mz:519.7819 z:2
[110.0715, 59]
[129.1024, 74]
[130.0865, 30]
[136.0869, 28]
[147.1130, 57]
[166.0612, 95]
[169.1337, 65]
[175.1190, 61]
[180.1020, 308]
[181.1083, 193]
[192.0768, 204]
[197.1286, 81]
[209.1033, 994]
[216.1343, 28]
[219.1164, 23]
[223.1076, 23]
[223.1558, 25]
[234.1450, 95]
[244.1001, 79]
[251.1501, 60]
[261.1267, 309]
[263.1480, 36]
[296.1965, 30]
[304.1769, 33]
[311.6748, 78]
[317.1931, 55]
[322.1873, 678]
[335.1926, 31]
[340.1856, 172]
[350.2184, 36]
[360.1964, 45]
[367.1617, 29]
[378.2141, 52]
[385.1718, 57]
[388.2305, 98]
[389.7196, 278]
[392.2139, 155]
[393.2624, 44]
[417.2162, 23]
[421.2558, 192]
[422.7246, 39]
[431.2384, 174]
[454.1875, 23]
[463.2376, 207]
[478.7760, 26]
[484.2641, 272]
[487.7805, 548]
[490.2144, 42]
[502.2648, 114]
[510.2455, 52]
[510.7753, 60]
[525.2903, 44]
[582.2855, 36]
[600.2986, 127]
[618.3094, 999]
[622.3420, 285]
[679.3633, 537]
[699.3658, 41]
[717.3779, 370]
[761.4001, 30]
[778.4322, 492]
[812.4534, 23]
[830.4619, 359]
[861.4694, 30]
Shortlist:
  AHLVPEGTSK (very high)
Formula: C45H75N13O15 | Calculated mass: 1037.5506 Da | Matched intensity: 53% | Bond coverage: 8 of 9 | Residues whose order the peaks leave open: P5-E6
Assigned peaks:
[110.0715, 59] Imm-H
[129.1024, 74] y1-H2O
[130.0865, 30] y1-NH3
[136.0869, 28] none
[147.1130, 57] y1
[166.0612, 95] none
[169.1337, 65] VP-CO internal
[175.1190, 61] none
[180.1020, 308] none
[181.1083, 193] a2
[192.0768, 204] none
[197.1286, 81] VP internal
[209.1033, 994] b2
[216.1343, 28] y2-H2O
[219.1164, 23] none
[223.1076, 23] none
[223.1558, 25] HL-CO internal
[234.1450, 95] y2
[244.1001, 79] none
[251.1501, 60] HL internal
[261.1267, 309] none
[263.1480, 36] none
[296.1965, 30] none
[304.1769, 33] b3-H2O
[311.6748, 78] none
[317.1931, 55] none
[322.1873, 678] b3
[335.1926, 31] y3
[340.1856, 172] none
[350.2184, 36] HLV internal
[360.1964, 45] none
[367.1617, 29] none
[378.2141, 52] none
[385.1718, 57] PEGT internal
[388.2305, 98] none
[389.7196, 278] none
[392.2139, 155] y4
[393.2624, 44] a4
[417.2162, 23] none
[421.2558, 192] b4
[422.7246, 39] none
[431.2384, 174] none
[454.1875, 23] none
[463.2376, 207] none
[478.7760, 26] none
[484.2641, 272] y9++
[487.7805, 548] none
[490.2144, 42] none
[502.2648, 114] none
[510.2455, 52] none
[510.7753, 60] precursor-H2O++
[525.2903, 44] none
[582.2855, 36] none
[600.2986, 127] y6-H2O
[618.3094, 999] y6
[622.3420, 285] none
[679.3633, 537] none
[699.3658, 41] y7-H2O
[717.3779, 370] y7
[761.4001, 30] none
[778.4322, 492] none
[812.4534, 23] y8-H2O
[830.4619, 359] y8
[861.4694, 30] none

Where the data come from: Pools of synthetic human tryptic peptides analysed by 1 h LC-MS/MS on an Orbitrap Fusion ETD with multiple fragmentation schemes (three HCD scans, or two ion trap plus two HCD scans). Conditions of this sample: run type: standard. These are HCD spectra. The peptides are synthetic standards.